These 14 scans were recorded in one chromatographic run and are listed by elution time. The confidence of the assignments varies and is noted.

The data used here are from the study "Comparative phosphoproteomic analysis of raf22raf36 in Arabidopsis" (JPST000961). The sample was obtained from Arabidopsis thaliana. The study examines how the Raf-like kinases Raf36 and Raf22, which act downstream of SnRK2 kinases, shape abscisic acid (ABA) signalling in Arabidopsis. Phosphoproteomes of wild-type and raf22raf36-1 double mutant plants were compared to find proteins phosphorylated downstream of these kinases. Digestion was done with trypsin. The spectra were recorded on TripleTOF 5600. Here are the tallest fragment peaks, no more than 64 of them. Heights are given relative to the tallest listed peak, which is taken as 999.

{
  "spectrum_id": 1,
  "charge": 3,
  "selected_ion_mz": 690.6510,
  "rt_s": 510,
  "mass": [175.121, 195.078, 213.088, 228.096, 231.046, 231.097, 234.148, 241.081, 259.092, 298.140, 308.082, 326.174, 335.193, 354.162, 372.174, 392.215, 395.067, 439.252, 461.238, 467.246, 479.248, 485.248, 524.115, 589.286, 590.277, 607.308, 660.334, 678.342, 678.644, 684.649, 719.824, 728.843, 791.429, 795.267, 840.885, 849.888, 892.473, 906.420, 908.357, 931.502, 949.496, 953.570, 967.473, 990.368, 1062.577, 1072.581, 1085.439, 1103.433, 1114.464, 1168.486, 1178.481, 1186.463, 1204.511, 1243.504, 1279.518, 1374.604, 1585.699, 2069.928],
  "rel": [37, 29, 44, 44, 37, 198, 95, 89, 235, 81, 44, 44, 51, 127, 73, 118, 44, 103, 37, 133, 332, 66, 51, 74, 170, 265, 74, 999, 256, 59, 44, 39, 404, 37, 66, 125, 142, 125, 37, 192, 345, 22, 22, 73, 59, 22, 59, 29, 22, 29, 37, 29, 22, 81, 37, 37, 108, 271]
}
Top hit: EELIDC[+305.0682]LGTIAQSGTSK
Confidence: good, 90%
Neutral mass: 2068.931 Da
Fragment matches: a2 at 231.097 | y2 at 234.148 | b2-H2O at 241.081 | b2 at 259.092 | y3 at 335.193 | b3-H2O at 354.162 | b3 at 372.174 | y4 at 392.215 | y5-H2O at 461.238 | b4-H2O at 467.246 | y5 at 479.248 | int. DC[+305.0682] at 524.115 | y6-H2O at 589.286 | y6-NH3 at 590.277 | y6 at 607.308 | y7-H2O at 660.334 | y7 at 678.342 | parent-H2O^3 at 684.649 | y8 at 791.429 | y14-H2O^2 at 840.885 | y14^2 at 849.888 | y9 at 892.473 | y15^2 at 906.420 | y10 at 949.496 | b6-H2O at 990.368 | y11 at 1062.577 | b7-H2O at 1103.433 | b8 at 1178.481 | b9 at 1279.518 | b10-H2O at 1374.604 | y13 at 1585.699 | parent at 2069.928

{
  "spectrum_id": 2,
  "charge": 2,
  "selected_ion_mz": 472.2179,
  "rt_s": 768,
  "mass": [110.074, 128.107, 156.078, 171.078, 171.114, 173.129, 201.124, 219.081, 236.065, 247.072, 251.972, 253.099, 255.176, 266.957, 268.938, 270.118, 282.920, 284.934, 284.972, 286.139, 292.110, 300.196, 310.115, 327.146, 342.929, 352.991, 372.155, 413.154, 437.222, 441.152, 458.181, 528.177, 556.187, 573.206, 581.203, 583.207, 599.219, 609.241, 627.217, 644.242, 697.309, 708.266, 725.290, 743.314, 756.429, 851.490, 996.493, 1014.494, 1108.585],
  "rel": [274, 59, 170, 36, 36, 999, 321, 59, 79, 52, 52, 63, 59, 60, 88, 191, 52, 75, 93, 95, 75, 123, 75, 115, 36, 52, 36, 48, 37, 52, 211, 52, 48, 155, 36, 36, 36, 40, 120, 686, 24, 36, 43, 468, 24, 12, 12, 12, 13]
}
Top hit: SLVADMGNH
Confidence: firm, 99%
Neutral mass: 942.421 Da | Peptide ends: one end was not made by the enzyme
Fragment matches: immonium H at 110.074 | y1 at 156.078 | int. VA at 171.114 | a2 at 173.129 | b2 at 201.124 | y2 at 270.118 | int. VAD at 286.139 | b3 at 300.196 | y3-NH3 at 310.115 | y3 at 327.146 | y7^2 at 372.155 | y4-NH3 at 441.152 | y4 at 458.181 | y5-NH3 at 556.187 | y5 at 573.206 | y6-NH3 at 627.217 | y6 at 644.242 | y7-H2O at 725.290 | y7 at 743.314

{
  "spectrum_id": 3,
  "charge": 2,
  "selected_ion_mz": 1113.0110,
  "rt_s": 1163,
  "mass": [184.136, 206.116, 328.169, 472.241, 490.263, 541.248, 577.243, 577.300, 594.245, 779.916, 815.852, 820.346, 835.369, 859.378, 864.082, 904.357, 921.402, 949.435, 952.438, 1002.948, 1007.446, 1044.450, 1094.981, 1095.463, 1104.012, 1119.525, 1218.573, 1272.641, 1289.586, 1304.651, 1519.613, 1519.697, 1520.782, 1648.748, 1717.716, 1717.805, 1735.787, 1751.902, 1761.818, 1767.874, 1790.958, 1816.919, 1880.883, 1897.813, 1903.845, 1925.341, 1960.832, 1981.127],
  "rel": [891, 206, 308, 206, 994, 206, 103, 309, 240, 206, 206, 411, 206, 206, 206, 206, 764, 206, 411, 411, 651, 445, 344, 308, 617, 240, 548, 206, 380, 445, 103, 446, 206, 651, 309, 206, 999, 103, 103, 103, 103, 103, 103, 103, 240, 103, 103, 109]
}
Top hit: NNVPEHETPTVATEESPATTT
Confidence: firm, 99%
Neutral mass: 2224.007 Da | Peptide ends: one end was not made by the enzyme
Fragment matches: y5-H2O at 472.241 | b7 at 820.346 | y8 at 835.369 | b16-H2O^2 at 859.378 | b8 at 921.402 | y18^2 at 949.435 | b18^2 at 952.438 | b19^2 at 1002.948 | y10 at 1007.446 | parent-H2O^2 at 1104.012 | b10 at 1119.525 | b11 at 1218.573 | b14 at 1519.697 | b15 at 1648.748 | b16 at 1735.787 | b18 at 1903.845

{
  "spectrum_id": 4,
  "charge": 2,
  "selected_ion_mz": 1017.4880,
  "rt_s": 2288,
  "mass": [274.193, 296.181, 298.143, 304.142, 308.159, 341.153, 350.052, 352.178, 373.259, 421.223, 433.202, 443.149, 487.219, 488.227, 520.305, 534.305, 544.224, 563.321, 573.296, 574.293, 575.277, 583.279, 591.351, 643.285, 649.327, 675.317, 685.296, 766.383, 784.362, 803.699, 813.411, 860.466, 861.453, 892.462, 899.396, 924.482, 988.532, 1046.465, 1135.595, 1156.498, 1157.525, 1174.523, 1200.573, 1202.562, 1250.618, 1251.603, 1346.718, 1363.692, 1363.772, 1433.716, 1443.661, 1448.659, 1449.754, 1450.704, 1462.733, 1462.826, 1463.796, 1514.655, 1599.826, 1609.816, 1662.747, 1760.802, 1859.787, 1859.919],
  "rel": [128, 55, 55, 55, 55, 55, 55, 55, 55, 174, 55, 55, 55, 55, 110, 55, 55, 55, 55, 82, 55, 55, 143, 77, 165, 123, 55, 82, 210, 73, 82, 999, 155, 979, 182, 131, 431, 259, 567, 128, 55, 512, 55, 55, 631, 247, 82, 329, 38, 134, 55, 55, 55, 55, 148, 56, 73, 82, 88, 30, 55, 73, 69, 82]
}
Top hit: VC[+47.9847]PSHVLDFQPGDAFVVR
Confidence: good, 85%
Neutral mass: 2032.961 Da
Fragment matches: y3 at 373.259 | int. PSHV at 421.223 | int. PSHVL at 534.305 | b7 at 784.362 | y8 at 860.466 | y16^2 at 892.462 | b8 at 899.396 | y9 at 988.532 | b9 at 1046.465 | y10 at 1135.595 | b10-H2O at 1156.498 | b10 at 1174.523 | y11 at 1250.618 | y12 at 1363.692 | b14 at 1514.655 | y14 at 1599.826 | b16 at 1760.802

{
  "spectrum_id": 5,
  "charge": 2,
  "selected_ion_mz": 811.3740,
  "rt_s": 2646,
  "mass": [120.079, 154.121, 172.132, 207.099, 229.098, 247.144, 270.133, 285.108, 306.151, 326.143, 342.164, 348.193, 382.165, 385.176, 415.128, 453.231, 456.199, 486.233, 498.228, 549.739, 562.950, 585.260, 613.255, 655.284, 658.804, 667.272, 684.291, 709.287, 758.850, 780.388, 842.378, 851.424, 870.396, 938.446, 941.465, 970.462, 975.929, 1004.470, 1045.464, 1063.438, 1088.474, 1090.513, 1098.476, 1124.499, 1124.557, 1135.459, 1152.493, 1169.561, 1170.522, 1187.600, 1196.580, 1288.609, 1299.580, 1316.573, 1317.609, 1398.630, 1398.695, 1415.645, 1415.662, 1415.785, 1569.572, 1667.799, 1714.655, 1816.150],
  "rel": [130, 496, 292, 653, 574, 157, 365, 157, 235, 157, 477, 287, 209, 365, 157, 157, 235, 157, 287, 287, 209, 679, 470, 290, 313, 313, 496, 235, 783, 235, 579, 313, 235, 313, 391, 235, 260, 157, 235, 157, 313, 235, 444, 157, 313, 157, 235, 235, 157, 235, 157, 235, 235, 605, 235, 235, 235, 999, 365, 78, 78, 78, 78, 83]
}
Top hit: NNPTADASAQQAFVTS
Confidence: firm, 99%
Neutral mass: 1620.733 Da | Peptide ends: one end was not made by the enzyme
Fragment matches: immonium F at 120.079 | y2 at 207.099 | b2 at 229.098 | b3 at 326.143 | int. FVT at 348.193 | y4 at 453.231 | b5 at 498.228 | a6 at 585.260 | b6 at 613.255 | b7-NH3 at 667.272 | b7 at 684.291 | y7 at 780.388 | b9 at 842.378 | y8 at 851.424 | y9 at 938.446 | b11 at 1098.476 | b12-NH3 at 1152.493 | b13-NH3 at 1299.580 | b13 at 1316.573 | b14-NH3 at 1398.630 | b14 at 1415.662

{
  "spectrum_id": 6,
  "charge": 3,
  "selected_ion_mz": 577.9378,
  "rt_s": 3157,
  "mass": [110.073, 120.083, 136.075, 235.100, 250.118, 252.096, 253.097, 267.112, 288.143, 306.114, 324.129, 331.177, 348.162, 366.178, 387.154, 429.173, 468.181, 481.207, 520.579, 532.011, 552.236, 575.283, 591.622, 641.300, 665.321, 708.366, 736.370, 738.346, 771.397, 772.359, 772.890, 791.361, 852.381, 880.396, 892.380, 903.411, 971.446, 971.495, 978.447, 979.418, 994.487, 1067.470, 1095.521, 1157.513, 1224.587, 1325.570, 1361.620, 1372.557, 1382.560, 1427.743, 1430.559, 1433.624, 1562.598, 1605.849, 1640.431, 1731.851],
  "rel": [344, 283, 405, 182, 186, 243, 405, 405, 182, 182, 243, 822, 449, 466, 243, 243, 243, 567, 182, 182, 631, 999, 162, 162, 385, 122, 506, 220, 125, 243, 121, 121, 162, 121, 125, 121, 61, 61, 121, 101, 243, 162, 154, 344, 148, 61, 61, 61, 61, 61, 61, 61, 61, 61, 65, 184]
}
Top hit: DLHDAIASGNYPEW[+15.9949]K
Confidence: fair, 70%
Neutral mass: 1730.792 Da
Fragment matches: immonium H at 110.073 | immonium Y at 136.075 | y4^2 at 288.143 | int. HDA at 324.129 | y2-H2O at 331.177 | b3-H2O at 348.162 | b3 at 366.178 | int. PEW[+15.9949] at 429.173 | b4 at 481.207 | b5 at 552.236 | y4 at 575.283 | b6 at 665.321 | a7 at 708.366 | b7 at 736.370 | y5 at 738.346 | y6 at 852.381 | b9 at 880.396 | y7-NH3 at 892.380 | y8-NH3 at 979.418 | y9 at 1067.470 | b11 at 1157.513

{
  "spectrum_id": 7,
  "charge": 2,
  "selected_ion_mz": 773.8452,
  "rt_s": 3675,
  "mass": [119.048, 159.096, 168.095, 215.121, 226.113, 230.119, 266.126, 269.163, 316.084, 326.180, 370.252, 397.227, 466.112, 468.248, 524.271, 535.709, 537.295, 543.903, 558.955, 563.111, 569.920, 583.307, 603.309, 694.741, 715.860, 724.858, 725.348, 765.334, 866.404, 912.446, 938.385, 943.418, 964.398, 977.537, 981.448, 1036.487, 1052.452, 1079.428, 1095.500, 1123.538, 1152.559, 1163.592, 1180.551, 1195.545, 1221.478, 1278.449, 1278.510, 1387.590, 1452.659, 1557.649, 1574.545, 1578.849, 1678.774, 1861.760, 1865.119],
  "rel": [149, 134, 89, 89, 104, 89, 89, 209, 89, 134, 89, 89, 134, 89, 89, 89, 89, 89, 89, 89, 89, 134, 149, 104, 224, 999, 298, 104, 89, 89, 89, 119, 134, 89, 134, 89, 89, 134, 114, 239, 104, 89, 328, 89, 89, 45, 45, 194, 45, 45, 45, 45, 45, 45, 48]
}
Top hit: PRVDS[+79.9663]SQNWAGHI
Confidence: fair, 80%
Competing matches: PRVDSS[+79.9663]QNWAGHI - speculative, 20%
Positional isomers that this scan does not fully resolve.
Neutral mass: 1545.676 Da
Fragment matches (top candidate): immonium W at 159.096 | int. AGH at 266.126 | y2 at 269.163 | y3 at 326.180 | y4 at 397.227 | b4 at 468.248 | y5 at 583.307 | parent-H3PO4^2 at 724.858 | parent-NH3^2 at 765.334 | b8-H3PO4 at 866.404 | y8 at 912.446 | b8 at 964.398 | y9-H3PO4 at 981.448 | y9 at 1079.428 | b10-H3PO4 at 1123.538 | b11-H3PO4 at 1180.551 | y11-H3PO4 at 1195.545 | b11 at 1278.510

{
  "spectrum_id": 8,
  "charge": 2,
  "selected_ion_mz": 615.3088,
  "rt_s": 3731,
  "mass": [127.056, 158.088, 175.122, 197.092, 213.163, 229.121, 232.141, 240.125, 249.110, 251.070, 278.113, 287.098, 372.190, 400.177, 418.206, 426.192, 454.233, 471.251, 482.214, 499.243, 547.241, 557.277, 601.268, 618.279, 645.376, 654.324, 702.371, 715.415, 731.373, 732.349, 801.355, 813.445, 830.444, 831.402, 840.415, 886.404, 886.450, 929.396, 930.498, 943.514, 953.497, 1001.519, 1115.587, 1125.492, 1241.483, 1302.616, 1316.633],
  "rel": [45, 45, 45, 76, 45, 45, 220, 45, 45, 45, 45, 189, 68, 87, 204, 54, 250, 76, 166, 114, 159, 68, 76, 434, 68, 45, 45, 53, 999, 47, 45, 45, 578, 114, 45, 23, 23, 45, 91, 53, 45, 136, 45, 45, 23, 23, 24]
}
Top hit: N[+0.9840]GNLVLAEADGR
Confidence: good, 85%
Competing matches: NGN[+0.9840]LVLAEADGR - speculative, 15%
Positional isomers that this scan does not fully resolve.
Neutral mass: 1228.603 Da
Fragment matches (top candidate): y1 at 175.122 | y2 at 232.141 | b3 at 287.098 | a4 at 372.190 | b4 at 400.177 | y4 at 418.206 | b5 at 499.243 | y5 at 547.241 | y6-NH3 at 601.268 | y6 at 618.279 | y7 at 731.373 | y8 at 830.444 | y9 at 943.514

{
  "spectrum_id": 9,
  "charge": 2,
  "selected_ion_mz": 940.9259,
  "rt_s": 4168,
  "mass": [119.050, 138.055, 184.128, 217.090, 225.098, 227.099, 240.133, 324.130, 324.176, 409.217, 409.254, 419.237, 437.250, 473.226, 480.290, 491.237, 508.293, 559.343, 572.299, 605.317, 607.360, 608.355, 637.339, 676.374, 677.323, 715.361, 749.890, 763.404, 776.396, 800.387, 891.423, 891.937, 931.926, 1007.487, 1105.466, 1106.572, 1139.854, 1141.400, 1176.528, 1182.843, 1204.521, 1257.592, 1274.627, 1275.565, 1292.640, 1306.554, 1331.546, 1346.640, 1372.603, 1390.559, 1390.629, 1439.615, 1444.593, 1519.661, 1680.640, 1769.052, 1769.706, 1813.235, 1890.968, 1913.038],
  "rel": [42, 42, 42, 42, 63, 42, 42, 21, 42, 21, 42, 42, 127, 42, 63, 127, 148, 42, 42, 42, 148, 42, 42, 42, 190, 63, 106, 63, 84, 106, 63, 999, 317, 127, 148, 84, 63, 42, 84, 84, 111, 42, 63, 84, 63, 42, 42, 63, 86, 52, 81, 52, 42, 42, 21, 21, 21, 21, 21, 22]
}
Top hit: VLSHAVS[+79.9663]ESDVSVHSTF
Confidence: good, 85%
Competing matches: VLSHAVSES[+79.9663]DVSVHSTF - speculative, 15%
Positional isomers that this scan does not fully resolve.
Neutral mass: 1879.837 Da | Peptide ends: one end was not made by the enzyme
Fragment matches (top candidate): int. SH at 225.098 | int. LSHA at 409.217 | a4 at 409.254 | b4-H2O at 419.237 | b4 at 437.250 | b5 at 508.293 | b6 at 607.360 | b7-H3PO4 at 676.374 | y6 at 677.323 | b14-H3PO4^2 at 715.361 | y7 at 776.396 | y8 at 891.423 | parent-H3PO4^2 at 891.937 | parent-H2O^2 at 931.926 | b10-H3PO4 at 1007.487 | b10 at 1105.466 | y11-H3PO4 at 1176.528 | b11 at 1204.521 | y12-H3PO4 at 1275.565 | b13-H3PO4 at 1292.640 | y13-H3PO4 at 1346.640 | b13-H2O at 1372.603 | b13 at 1390.629 | y13 at 1444.593

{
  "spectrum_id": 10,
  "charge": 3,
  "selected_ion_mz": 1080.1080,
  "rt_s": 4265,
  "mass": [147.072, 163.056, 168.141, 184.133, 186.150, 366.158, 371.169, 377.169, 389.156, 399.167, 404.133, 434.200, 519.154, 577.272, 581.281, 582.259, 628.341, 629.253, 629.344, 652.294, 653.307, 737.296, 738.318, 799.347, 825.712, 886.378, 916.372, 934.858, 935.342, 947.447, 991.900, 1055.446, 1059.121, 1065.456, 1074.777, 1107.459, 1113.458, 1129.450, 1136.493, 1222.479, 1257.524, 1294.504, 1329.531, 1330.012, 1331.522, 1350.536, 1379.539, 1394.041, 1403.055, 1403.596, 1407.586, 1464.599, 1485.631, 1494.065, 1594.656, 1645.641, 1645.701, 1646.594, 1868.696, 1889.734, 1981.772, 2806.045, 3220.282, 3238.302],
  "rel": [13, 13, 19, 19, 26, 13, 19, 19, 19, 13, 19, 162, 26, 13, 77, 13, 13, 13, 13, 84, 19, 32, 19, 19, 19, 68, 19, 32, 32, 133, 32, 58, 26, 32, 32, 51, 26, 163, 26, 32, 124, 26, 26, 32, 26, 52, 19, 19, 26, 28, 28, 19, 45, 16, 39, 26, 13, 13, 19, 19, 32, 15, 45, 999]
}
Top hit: NHPLDC[+57.0215]PIC[+57.0215]DQGGEC[+57.0215]DLQDQSM[+15.9949]AFGSDR
Confidence: firm, 99%
Neutral mass: 3237.302 Da | Peptide ends: one end was not made by the enzyme
Fragment matches: y4 at 434.200 | b5 at 577.272 | y11^2 at 629.253 | y6 at 652.294 | b6 at 737.296 | y7 at 799.347 | y8 at 886.378 | y16^2 at 916.372 | b16^2 at 934.858 | b8 at 947.447 | b18^2 at 1055.446 | y10-CH4SO at 1065.456 | b9 at 1107.459 | y10 at 1129.450 | b10 at 1222.479 | y11 at 1257.524 | b23^2 at 1329.531 | y23^2 at 1331.522 | b11 at 1350.536 | b24-H2O^2 at 1394.041 | b24^2 at 1403.055 | b12 at 1407.586 | b13 at 1464.599 | y13 at 1485.631 | y14 at 1645.641 | b16 at 1868.696 | b17 at 1981.772 | parent at 3238.302

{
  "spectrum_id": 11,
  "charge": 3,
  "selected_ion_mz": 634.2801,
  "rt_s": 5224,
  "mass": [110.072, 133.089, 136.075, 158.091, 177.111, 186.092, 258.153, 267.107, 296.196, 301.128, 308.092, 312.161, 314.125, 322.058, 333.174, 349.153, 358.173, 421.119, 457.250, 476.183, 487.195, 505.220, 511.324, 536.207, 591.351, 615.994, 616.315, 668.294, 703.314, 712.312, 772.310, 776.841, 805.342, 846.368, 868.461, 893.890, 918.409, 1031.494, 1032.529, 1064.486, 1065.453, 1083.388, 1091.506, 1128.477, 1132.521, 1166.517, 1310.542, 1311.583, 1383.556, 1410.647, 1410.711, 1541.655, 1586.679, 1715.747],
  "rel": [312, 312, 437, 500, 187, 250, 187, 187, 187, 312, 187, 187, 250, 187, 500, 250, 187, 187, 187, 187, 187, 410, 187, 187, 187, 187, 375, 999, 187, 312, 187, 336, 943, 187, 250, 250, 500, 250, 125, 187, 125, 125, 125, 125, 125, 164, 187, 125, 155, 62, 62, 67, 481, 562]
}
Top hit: NAYIC[+305.0682]LIHYGDGEK
Confidence: good, 85%
Neutral mass: 1899.818 Da
Fragment matches: immonium H at 110.072 | immonium Y at 136.075 | a2 at 158.091 | y3 at 333.174 | b3 at 349.153 | y5 at 505.220 | y6 at 668.294 | int. C[+305.0682]LIH at 772.310 | y11^2 at 776.841 | y7 at 805.342 | y13^2 at 893.890 | y12 at 1715.747

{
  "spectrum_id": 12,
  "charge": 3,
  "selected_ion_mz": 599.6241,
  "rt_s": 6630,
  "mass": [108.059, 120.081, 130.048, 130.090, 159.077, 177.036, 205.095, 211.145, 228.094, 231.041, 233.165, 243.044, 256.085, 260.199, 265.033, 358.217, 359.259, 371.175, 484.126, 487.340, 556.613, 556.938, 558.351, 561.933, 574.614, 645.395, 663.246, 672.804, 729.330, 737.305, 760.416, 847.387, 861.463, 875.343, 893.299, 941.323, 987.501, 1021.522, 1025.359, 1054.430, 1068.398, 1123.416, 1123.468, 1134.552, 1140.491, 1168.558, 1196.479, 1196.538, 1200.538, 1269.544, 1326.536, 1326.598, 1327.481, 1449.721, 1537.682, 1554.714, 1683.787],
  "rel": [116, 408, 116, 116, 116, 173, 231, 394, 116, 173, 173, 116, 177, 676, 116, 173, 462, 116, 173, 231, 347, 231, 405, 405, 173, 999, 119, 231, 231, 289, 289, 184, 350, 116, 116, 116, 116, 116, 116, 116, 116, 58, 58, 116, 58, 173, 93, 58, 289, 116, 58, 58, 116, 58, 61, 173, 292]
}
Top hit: LPLFGC[+305.0682]TDSAQVLK
Confidence: good, 90%
Neutral mass: 1795.850 Da
Fragment matches: immonium F at 120.081 | b2 at 211.145 | y2 at 260.199 | y3 at 359.259 | y5 at 558.351 | y13^3 at 561.933 | y6 at 645.395 | y7 at 760.416 | y8 at 861.463 | y9 at 1269.544 | b12 at 1537.682 | y13 at 1683.787

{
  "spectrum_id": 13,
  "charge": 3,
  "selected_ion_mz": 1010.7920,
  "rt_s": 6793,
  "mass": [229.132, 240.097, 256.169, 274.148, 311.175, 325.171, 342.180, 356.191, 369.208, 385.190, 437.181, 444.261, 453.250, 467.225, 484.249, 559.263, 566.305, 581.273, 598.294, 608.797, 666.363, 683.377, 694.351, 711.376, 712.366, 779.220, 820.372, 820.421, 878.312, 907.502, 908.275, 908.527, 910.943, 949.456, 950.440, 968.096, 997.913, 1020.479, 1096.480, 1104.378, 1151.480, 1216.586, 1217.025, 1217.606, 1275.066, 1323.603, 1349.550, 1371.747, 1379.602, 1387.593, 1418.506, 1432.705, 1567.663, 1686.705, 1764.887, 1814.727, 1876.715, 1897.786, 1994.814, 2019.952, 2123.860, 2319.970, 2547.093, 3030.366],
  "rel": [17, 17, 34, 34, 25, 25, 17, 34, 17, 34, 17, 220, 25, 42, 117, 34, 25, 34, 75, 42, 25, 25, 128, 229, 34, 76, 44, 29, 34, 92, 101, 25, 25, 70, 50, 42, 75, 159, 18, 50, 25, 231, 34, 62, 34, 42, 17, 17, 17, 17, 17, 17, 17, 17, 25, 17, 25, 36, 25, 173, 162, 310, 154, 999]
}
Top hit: GAQQVNLPVPEGC[+305.0682]TDPVAENFDPTAR
Confidence: speculative, 35%
Neutral mass: 3029.354 Da
Fragment matches: a3 at 229.132 | b3-NH3 at 240.097 | int. QQV at 356.191 | b4 at 385.190 | y4 at 444.261 | b5-NH3 at 467.225 | b5 at 484.249 | b6-NH3 at 581.273 | b6 at 598.294 | y11^2 at 608.797 | b7-NH3 at 694.351 | b7 at 711.376 | b9 at 907.502 | int. PEGC[+305.0682]TD at 908.275 | y8 at 949.456 | y24^3 at 968.096 | y9 at 1020.479 | y19-H2O^2 at 1151.480 | y11 at 1216.586 | y20^2 at 1217.025 | y22^2 at 1323.603 | y15 at 1897.786 | y17 at 2123.860 | y19 at 2319.970 | y21 at 2547.093 | parent at 3030.366

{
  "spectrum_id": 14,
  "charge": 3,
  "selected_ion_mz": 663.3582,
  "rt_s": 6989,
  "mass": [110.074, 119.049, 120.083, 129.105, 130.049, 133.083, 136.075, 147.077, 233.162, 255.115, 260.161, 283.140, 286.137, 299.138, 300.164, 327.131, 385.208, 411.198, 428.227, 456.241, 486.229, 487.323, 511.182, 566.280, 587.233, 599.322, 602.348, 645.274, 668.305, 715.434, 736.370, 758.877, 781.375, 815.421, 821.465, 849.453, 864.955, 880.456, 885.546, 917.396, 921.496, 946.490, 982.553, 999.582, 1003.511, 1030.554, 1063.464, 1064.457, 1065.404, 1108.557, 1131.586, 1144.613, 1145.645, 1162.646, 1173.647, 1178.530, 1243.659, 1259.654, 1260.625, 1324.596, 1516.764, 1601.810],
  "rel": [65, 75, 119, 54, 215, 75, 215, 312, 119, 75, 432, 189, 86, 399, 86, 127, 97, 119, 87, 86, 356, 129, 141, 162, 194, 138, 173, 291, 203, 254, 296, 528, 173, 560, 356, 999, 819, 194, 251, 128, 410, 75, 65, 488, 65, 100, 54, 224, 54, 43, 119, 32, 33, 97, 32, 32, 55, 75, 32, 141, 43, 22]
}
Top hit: DRVDLHLPGQQQELVIQ
Confidence: firm, 99%
Neutral mass: 1987.053 Da | Peptide ends: one end was not made by the enzyme
Fragment matches: immonium H at 110.074 | y1-NH3 at 130.049 | y1 at 147.077 | y2 at 260.161 | int. PGQ at 283.140 | b5^2 at 300.164 | int. PGQQ at 411.198 | b4 at 486.229 | b5 at 599.322 | int. PGQQQE at 668.305 | b6 at 736.370 | b13^2 at 758.877 | b14^2 at 815.421 | a7 at 821.465 | b7 at 849.453 | b15^2 at 864.955 | b16^2 at 921.496 | b10 at 1131.586 | b11 at 1259.654 | b13 at 1516.764